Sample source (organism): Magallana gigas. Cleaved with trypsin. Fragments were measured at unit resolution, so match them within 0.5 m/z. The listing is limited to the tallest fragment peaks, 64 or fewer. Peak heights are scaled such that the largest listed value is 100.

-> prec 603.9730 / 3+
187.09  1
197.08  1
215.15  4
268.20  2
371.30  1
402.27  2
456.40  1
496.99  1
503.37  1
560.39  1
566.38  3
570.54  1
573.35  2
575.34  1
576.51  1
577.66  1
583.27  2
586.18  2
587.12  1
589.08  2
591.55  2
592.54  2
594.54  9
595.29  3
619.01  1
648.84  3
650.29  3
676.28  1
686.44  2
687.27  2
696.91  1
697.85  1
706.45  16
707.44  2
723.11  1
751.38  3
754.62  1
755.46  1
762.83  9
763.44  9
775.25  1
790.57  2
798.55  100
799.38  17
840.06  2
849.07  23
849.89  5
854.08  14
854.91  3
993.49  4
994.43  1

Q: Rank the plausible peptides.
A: ITAIDMDQFSIDNAKK (0.99)

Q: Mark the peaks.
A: b_2 215.15, y_15 3+ 566.38, y_11 2+ 648.84, y_12 2+ 706.45, y_13 2+ 762.83, y_14 2+ 798.55, y_15 2+ 849.07

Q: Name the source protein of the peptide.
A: Methyltransferase domain-containing protein (CGI_10024094, K1QUU0), residues 380 to 395; number of other genes with the same peptide: 6.

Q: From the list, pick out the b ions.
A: b2.